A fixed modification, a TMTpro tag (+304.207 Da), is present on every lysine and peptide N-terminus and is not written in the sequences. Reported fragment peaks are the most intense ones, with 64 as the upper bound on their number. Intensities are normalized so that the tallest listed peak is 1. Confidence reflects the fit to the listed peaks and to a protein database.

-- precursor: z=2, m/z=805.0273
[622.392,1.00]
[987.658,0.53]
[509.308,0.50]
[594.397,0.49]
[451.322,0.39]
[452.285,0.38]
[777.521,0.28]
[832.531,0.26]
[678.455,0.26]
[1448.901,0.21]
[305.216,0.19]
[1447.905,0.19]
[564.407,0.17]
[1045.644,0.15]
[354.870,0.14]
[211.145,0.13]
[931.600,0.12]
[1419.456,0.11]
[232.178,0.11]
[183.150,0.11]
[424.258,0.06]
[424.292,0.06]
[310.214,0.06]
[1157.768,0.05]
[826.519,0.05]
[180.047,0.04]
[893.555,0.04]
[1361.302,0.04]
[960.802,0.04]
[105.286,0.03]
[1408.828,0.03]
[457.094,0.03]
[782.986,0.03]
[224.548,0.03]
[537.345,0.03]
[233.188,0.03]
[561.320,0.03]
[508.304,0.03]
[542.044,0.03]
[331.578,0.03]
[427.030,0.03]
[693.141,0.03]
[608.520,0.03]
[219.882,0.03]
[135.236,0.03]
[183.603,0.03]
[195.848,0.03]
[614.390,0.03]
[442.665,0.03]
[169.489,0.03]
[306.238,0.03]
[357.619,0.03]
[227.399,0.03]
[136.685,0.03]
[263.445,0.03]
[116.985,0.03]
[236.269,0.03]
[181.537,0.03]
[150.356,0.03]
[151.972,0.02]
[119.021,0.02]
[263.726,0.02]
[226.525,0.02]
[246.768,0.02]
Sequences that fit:
#1 FGLPIVNLK (prob. 0.99)
PTMs: only the fixed ones
Precursor mass error: +8.7 ppm
Explained intensity: 73%
From protein: Collagen alpha-1(XV) chain (Col15a1, O35206)
Location: 1250-1258
Measured neutral mass: 1608.040 Da
Fragment ions: [(183.150, "LP-CO internal"), (211.145, "LP internal"), (305.216, "intact tag"), (310.214, "PIV internal"), (424.258, "PIVN internal"), (424.292, "a1"), (451.322, "y1"), (452.285, "b1"), (509.308, "b2"), (537.345, "PIVNL internal"), (564.407, "y2"), (594.397, "a3"), (622.392, "b3"), (678.455, "y3"), (777.521, "y4"), (832.531, "b5"), (931.600, "b6"), (987.658, "y6"), (1045.644, "b7"), (1157.768, "y8")]

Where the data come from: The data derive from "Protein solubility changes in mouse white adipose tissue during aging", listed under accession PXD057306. Species sampled: Mus musculus. Sample conditions: run type: fraction series; material: white adipose tissue; fraction: basic pH reverse phase fraction 19. Protein cleavage by trypsin. Recorded with HCD fragmentation (instrument: Q Exactive HF).